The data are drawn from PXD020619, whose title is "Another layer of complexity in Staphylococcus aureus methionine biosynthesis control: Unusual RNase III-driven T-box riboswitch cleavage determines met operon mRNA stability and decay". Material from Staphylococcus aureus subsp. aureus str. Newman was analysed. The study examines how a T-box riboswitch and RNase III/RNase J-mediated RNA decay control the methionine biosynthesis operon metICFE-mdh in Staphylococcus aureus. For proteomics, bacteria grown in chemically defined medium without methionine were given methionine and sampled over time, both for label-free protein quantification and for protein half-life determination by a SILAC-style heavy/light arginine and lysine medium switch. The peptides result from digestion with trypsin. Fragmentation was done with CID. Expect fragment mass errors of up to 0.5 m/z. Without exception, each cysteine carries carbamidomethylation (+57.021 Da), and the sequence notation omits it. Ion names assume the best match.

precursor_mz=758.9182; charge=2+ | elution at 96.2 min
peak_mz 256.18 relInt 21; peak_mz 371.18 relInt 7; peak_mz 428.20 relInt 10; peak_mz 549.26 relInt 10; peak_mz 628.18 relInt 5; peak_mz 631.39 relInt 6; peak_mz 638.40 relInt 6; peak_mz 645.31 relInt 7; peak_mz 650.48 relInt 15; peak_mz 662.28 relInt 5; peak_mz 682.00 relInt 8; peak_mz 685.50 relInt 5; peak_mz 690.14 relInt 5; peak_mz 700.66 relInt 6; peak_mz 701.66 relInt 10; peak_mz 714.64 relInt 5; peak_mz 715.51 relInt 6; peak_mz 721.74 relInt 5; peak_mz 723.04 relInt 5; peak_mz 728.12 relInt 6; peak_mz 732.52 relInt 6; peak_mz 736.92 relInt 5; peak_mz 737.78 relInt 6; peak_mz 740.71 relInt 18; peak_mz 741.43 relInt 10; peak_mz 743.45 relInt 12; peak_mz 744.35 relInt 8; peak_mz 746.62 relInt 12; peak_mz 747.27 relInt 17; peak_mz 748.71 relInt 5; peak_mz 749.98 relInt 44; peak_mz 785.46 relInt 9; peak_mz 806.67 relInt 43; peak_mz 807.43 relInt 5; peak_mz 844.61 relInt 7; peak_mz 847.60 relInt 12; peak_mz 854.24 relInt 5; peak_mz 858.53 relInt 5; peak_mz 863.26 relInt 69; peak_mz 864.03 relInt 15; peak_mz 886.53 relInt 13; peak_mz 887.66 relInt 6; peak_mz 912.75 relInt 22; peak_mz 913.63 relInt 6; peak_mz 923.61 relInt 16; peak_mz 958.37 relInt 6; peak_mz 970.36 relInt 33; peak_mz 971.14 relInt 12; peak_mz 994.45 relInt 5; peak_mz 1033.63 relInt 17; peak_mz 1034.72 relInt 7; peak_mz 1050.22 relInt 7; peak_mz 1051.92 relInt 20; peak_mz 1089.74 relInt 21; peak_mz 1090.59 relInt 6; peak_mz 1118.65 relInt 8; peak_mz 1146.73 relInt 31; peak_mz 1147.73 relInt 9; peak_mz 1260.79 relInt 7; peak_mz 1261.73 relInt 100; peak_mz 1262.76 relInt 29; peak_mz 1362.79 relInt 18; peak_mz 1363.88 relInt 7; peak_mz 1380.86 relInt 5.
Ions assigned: 256.18 y2; 371.18 y3; 428.20 b3; 631.39 y5; 638.40 b5; 685.50 y11^2+; 715.51 y6-NH3; 732.52 y6; 749.98 p-H2O^2+; 785.46 b6; 858.53 a7; 886.53 b7; 887.66 b7 M+1; 1033.63 b8; 1034.72 b8 M+1; 1089.74 y9; 1090.59 y9 M+1; 1146.73 b9; 1147.73 b9 M+1; 1261.73 b10; 1262.76 b10 M+1; 1362.79 b11; 1363.88 b11 M+1
Putative peptide: FNR[+10.0083]PIFTFIDTK[+8.0142], probability 99%
PTMs: a heavy SILAC label on R3 and a heavy SILAC label on K12
Monoisotopic mass: 1515.8205 Da
Precursor mass error: +0.9 ppm
Matched intensity: 44%
Bonds covered: 9 of 11
Organism: Staphylococcus aureus
Neutral mass: 1515.822 Da
Order taken from the database: N2-R3, P4-I5